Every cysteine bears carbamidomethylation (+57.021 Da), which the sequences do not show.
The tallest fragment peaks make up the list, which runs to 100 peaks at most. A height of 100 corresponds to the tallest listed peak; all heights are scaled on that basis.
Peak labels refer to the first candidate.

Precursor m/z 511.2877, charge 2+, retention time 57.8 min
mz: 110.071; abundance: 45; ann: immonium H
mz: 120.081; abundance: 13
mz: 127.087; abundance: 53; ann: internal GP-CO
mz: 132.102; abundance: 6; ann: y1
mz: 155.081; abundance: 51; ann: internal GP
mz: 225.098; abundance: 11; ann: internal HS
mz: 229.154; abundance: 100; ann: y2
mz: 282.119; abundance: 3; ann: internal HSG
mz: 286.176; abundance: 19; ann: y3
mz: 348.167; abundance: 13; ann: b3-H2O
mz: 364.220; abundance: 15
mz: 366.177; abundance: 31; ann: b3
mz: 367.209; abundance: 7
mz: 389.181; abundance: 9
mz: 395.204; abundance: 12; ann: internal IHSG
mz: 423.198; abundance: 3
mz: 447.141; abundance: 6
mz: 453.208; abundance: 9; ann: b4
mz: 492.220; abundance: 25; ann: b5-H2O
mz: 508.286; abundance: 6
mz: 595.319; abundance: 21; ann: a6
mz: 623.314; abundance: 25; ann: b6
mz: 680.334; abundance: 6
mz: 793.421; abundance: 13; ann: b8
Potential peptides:
  DIHSGLIGPL (very strong, 99%)
Modifications: none | Elemental formula: C46H76N12O14 | Intensity explained: 87% | Bonds covered: 6 of 9 | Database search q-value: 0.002 | Protein: Coagulation factor V (F5, O88783) | Observed mass: 1020.561 Da | Specificity: one end was not made by the enzyme | Residues the ladder does not order: D1-H3, G5-L6

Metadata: Taxon: Mus musculus. Conditions of this sample: strain: CD1; material: plasma; extract: heparin-bound fraction; health: normal pancreas. Digestion enzyme: trypsin. Acquisition was done on Q Exactive.